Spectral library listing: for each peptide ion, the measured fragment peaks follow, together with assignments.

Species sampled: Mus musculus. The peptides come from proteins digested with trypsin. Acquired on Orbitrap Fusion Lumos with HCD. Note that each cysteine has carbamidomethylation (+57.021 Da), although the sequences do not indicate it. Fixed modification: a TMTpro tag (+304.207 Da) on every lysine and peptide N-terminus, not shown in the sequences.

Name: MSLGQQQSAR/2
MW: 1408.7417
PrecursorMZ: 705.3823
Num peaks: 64
112.0870 6 Imm-R-NH3
120.0809 14
158.0922 11 y_1-NH3
175.1190 37 y_1
178.2546 12
178.2645 25
210.0253 28
230.0416 6
230.1706 26
232.1774 7
249.1976 5
257.0529 9
305.1613 14
305.2148 15 tag ion
323.2248 6
333.1902 6 y_3
348.2567 20
366.0247 9
367.1711 6
370.1361 11
392.2472 18
435.2891 8
436.2560 16 b_1
451.3212 15
462.2103 15
463.2841 29
491.2798 17
523.2884 10 b_2
552.3673 14
562.3536 7
590.3466 21
608.3710 6 a_3
631.3745 16
634.2138 17
636.3760 13 b_3
641.3044 20
663.4000 7
680.4260 14
683.3387 11
696.3668 6 precursor-H2O^2
696.4305 6
730.4434 11
774.3854 11 y_7
779.4951 9
793.4604 9 a_5
821.4549 17 b_5
858.5024 10
887.4695 8 y_8
947.5875 38
949.5114 10 b_6
974.5013 26 y_9
1018.6194 6
1105.5428 7
1180.5807 17
1232.5950 12
1236.6028 6
1237.5992 14
1249.6084 100
1251.6180 78
1253.7406 7
1254.6222 72
1254.7456 12
1278.6200 6
1279.6162 9
Probability: 99%

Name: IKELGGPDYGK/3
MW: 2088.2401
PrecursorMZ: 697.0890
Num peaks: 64
101.0709 7
158.9642 32
165.0693 7
175.1189 8
178.2637 23
230.1705 57
232.1774 10
276.1017 10
305.2146 38 tag ion
323.2253 8
388.2883 32
390.3038 10 a_1
406.2632 12
418.2993 29 b_1
447.2798 13
451.3203 42 y_1
490.3260 33 b_3^2
505.3318 16
508.3424 32 y_2
532.8698 10
546.8687 17 b_4^2
575.3863 10
576.3872 35
588.3689 8
603.8906 12 b_6^2
606.3813 21
621.8896 26
640.9066 13
670.4165 54
671.4097 49 y_3
676.0715 24
709.9308 31 b_8^2
713.4152 7
727.4407 8
727.9380 8
748.4530 8
748.9579 8
762.4509 38
762.9520 43
791.4649 8 b_9^2
798.4927 9
811.9833 16
836.4821 15 y_10^2
862.5063 9
883.4848 18 y_5
893.0261 8
930.5483 11
940.5078 14 y_6
965.0646 20
966.5665 71
967.0678 100
997.5306 32 y_7
1088.6559 8
1110.6047 11 y_8
1183.7037 9
1184.7030 14
1185.7089 19
1239.6603 7 y_9
1262.7271 8
1768.9618 7
1775.0033 25
1777.0118 23
1779.0211 13
1781.0117 13
Probability: 99%

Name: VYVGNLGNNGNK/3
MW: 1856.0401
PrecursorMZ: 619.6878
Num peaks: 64
110.0714 29
136.0759 12 Imm-Y
172.0719 14 internal-GN
175.1191 9
178.2568 12
178.2663 5
184.0719 4
200.1387 7 internal-NL-CO
210.0253 7
223.1553 5
228.1342 4 internal-NL
230.1703 20
232.1765 6
240.1341 7
269.0884 8
286.1146 5 internal-GNN
305.2148 39 tag ion
323.2255 11
333.7115 5
362.2211 4
376.2886 9 a_1
378.1045 6
381.2124 4
388.2882 36
404.2832 44 b_1
418.2979 4
419.2584 19
426.2139 5
435.2625 4
451.3203 61 y_1
461.3035 4
475.7875 7
490.3311 14
518.3267 30
522.3586 5
534.3204 6
539.3501 5 a_2
543.8436 4
565.3643 24 y_2
566.3438 5
567.3469 60 b_2
622.3857 38 y_3
638.4196 5 a_3
666.4161 50 b_3
702.3749 5
712.4100 5
719.4003 10 y_4-NH3
723.4372 39 b_4
736.4290 11 y_4
747.9090 10
809.4861 12 a_5
815.4476 4
833.4451 9 y_5-NH3
836.4768 5
837.4799 100 b_5
850.4655 9 y_5
873.4399 9
890.4650 14 y_6-NH3
907.4965 10 y_6
911.4980 5
912.4988 5
950.5668 14 b_6
1007.5886 9 b_7
1081.3457 10
Probability: 99%

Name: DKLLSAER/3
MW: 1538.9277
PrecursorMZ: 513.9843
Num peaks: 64
110.0711 12
120.0806 10
136.0756 7
158.0923 4 y_1-NH3
166.0608 5
175.1190 51 y_1
178.2616 43
182.0814 5
210.0255 21
230.1708 23
305.2146 12 tag ion
323.2249 34
381.2135 6
388.2874 7
420.2415 11 b_1
426.7773 6 b_2^2
434.2565 7
451.3202 22
483.3161 5 b_3^2
504.3142 5
505.2204 5
507.9803 8 precursor-H2O^3
539.8599 11 b_4^2
560.8542 20 y_7^2
573.3183 4
574.3708 6 b_5-H2O^2
575.3129 5 y_5
583.3764 11 b_5^2
588.3309 5
614.3819 5
618.8931 9 b_6^2
654.8878 5
655.8906 10
659.3680 8
677.3899 4
682.3924 5
682.8954 6
683.4138 21 b_7^2
683.9050 7
684.9009 8
690.4036 56
690.9044 100
692.4111 99
705.9052 7
707.9102 5
964.5738 8
1202.6310 5
1208.6659 7
1209.6744 7
1211.7007 5
1212.6805 6
1213.6831 7
1219.6642 31
1221.6689 18
1223.6862 20
1225.6847 31
1227.6907 35
1229.7031 28
1231.6981 33
1248.6648 7
1251.6722 10
1253.6853 7
1255.6857 10
1259.6906 5
Probability: 99%